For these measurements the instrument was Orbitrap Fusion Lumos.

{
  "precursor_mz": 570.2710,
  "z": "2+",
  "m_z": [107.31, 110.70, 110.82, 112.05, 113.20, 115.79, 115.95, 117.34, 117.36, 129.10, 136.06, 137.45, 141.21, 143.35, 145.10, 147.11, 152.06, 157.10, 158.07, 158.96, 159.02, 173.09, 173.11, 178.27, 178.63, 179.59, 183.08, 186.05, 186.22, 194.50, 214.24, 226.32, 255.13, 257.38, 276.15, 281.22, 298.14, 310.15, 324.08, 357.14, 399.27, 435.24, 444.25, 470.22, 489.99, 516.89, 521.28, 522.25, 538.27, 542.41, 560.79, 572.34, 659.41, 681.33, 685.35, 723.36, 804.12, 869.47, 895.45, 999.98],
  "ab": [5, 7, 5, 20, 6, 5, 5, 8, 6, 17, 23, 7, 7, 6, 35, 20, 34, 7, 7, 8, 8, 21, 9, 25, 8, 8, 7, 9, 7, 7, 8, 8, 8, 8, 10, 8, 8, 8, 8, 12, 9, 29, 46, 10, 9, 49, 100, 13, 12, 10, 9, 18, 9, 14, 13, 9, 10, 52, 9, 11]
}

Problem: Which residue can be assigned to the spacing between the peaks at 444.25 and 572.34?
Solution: The spacing comes out at 128.09. That corresponds to lysine (K), residue mass 128.09.

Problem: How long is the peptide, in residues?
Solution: The peptide is 10 residues long.

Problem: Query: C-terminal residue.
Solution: It is lysine (K).

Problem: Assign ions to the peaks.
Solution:
y1	147.11
y2	276.15
y4	444.25
y5	572.34
b2	173.09
y1-H2O	129.10
y8-H3PO4	869.47
y8-H3PO4++	435.24
b4-H3PO4	357.14
b5-H3PO4	470.22
b9-H3PO4	895.45
a2	145.10
prec-H3PO4++	521.28
internal PAE	298.14

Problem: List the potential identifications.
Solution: TADS[Phospho]IKPAEK (99%)

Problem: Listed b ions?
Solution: b2.

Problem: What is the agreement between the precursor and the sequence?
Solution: The calculated value is m/z 570.2708, and the resulting error is +0.3 ppm.